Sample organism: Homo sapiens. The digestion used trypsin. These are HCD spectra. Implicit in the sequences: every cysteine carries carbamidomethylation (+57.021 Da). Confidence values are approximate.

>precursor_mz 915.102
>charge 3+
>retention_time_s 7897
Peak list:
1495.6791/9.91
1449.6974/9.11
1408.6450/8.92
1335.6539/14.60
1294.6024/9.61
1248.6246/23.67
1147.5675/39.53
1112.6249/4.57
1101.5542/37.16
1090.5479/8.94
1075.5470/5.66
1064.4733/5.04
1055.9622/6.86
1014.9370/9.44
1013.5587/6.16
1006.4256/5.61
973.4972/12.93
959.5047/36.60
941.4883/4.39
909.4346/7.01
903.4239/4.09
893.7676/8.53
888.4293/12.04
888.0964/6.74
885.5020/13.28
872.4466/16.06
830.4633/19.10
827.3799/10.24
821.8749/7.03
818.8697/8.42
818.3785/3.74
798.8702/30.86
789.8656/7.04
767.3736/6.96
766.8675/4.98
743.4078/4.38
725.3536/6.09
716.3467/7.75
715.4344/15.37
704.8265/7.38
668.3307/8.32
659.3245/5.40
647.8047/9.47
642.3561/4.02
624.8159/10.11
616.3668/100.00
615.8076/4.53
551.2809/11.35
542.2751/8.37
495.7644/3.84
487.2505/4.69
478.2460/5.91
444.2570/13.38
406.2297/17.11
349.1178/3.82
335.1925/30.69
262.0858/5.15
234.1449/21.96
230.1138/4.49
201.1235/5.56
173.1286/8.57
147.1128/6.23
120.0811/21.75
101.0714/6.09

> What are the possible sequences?
SLSRPTTETQFSNM(ox)GMEDVPLATSK (firm)

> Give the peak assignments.
147.1128 is y1, 234.1449 is y2, 335.1925 is y3, 406.2297 is y4, 616.3668 is y6, 715.4344 is y7, 830.4633 is y8, 959.5047 is y9, 1090.5479 is y10, 1147.5675 is y11, 1294.6024 is y12, 647.8047 is y12 2+, 1408.6450 is y13, 704.8265 is y13 2+, 1495.6791 is y14, 821.8749 is y15 2+, 201.1235 is b2, 444.2570 is b4, 642.3561 is b6, 743.4078 is b7, 872.4466 is b8, 973.4972 is b9, 487.2505 is b9 2+, 1101.5542 is b10, 551.2809 is b10 2+, 1248.6246 is b11, 624.8159 is b11 2+, 1335.6539 is b12, 668.3307 is b12 2+, 1449.6974 is b13, 725.3536 is b13 2+, 798.8702 is b14 2+, 827.3799 is b15 2+, 1014.9370 is b18 2+, 1064.4733 is b19 2+, 941.4883 is y9-H2O, 478.2460 is b9-H2O 2+, 542.2751 is b10-H2O 2+, 615.8076 is b11-H2O 2+, 659.3245 is b12-H2O 2+, 716.3467 is b13-H2O 2+, 789.8656 is b14-H2O 2+, 818.3785 is b15-H2O 2+, 818.8697 is b15-NH3 2+, 1006.4256 is b18-NH3 2+, 1055.9622 is b19-NH3 2+, 173.1286 is a2, 893.7676 is prec-CH4SO 3+, 909.4346 is prec-NH3 3+, 230.1138 is int TQ, 262.0858 is int NM(ox), 349.1178 is int SNM(ox), 101.0714 is imm Q, 120.0811 is imm F

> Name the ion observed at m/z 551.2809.
At m/z 551.2809 the ion is b10 2+, which denotes the first 10 residues (SLSRPTTETQ), charge 2+.

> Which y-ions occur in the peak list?
y1, y2, y3, y4, y6, y7, y8, y9, y10, y11, y12, y13, y14 and y15.